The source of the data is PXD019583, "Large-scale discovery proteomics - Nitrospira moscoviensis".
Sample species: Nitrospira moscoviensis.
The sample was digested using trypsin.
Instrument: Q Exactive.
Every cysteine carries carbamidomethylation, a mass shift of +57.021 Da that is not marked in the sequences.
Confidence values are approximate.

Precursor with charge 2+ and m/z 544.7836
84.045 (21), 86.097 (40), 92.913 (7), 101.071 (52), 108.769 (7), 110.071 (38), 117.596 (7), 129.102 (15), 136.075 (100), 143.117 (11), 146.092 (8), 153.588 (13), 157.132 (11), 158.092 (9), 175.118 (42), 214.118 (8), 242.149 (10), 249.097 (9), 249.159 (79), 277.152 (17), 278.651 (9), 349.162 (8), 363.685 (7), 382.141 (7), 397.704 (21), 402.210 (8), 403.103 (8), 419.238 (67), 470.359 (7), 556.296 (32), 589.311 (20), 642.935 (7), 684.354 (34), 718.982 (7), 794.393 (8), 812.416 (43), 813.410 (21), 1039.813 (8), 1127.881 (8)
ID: YLQQHPFR (confident)
PTMs: none
Calculated mass: 1087.5563 Da
Share of listed intensity explained: 72%
Bond coverage: 5 of 7
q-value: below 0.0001
From protein: Putative Universal stress protein (NITMOv2_3831, A0A0K2GGY3)
Protein's organism: Nitrospira moscoviensis
Measured neutral mass: 1087.553 Da
Stretches of unproven order: Y1-L2, P6-F7
Annotation: 84.045 -> immonium Q-NH3, 86.097 -> immonium L/I, 101.071 -> immonium Q, 110.071 -> immonium H, 136.075 -> immonium Y, 158.092 -> y1-NH3, 175.118 -> y1, 242.149 -> internal LQ, 249.159 -> a2, 277.152 -> b2, 278.651 -> y4++, 402.210 -> y3-NH3, 419.238 -> y3, 556.296 -> y4, 684.354 -> y5, 812.416 -> y6